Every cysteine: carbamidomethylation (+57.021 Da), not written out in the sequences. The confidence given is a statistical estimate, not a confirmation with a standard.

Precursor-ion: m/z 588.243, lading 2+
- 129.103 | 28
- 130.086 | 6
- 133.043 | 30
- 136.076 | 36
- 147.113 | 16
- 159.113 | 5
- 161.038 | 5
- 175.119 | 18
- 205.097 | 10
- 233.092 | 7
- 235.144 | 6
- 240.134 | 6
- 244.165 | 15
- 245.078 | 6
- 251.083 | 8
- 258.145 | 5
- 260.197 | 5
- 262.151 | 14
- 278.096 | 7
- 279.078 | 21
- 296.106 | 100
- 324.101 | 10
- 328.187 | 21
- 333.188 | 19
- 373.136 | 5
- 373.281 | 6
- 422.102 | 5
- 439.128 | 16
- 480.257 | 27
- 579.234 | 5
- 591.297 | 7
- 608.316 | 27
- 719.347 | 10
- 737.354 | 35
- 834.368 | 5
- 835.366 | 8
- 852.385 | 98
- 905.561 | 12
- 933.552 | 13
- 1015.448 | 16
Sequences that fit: {"CYDEQFASR": "99%"}
Modifications: only the fixed ones; Calculated mass: 1174.4713 Da; Bonds covered: 8 of 8; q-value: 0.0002; Precursor neutral mass: 1174.471 Da; Residues the ladder does not order: none
Peak annotations:
a1: 133.043
imm Y: 136.076
y1: 175.119
int. DE: 245.078
y2: 262.151
a2: 296.106
b2: 324.101
y3: 333.188
int. DEQ: 373.136
b3: 439.128
y4: 480.257
prec-H2O 2+: 579.234
y5: 608.316
y6-H2O: 719.347
y6: 737.354
y7-H2O: 834.368
y7-NH3: 835.366
y7: 852.385
y8: 1015.448

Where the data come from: Source species: Tenebrio molitor. The digestion used trypsin. Precursors were fragmented using HCD; instrument: Q Exactive HF.